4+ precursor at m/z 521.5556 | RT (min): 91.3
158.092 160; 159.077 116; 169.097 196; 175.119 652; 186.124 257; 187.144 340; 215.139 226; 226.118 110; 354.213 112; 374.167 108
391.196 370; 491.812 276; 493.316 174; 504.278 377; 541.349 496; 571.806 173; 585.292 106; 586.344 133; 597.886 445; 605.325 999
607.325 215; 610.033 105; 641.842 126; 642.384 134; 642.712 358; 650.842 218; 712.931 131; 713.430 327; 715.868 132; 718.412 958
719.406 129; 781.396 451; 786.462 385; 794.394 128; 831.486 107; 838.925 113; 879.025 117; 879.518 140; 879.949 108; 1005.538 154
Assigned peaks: 175.119 -> y1 +R; 713.430 -> y6; 491.812 -> y8++ +LR; 541.349 -> y9++ +V; 597.886 -> y10++ +I; 712.931 -> y12++ +TE; 786.462 -> y13++ +F; 879.025 -> y14++ +K[+57.0215]; 586.344 -> y14+++; 610.033 -> y15+++ +A; 642.384 -> y16+++ +P; 159.077 -> b2 +AS; 158.092 -> y1-NH3; 186.124 -> y3-H2O++; 354.213 -> internal-PAK[+57.0215]
Best hit: ASPAK[+57.0215]FTEIVLRPQVTIR
Match confidence: 0.90
Runners-up: none found
Mods: carbamidomethylation on K5
Molecular formula: C94H159N27O26
Calculated monoisotopic mass: 2082.1950 Da
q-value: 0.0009
Protein: OsmC-like protein (Rmet_1958, Q1LLY9)
Protein's organism: Cupriavidus metallidurans
Neutral mass: 2082.193 Da

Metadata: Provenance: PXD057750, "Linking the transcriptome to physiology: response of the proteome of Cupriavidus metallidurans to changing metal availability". Organism of origin: Cupriavidus metallidurans CH34. The sample: medium: Tris-buffered mineral salt medium with sodium gluconate. Peptides were generated by digestion with trypsin. The fragmentation method was HCD, and the measurements were made on Orbitrap Exploris 480.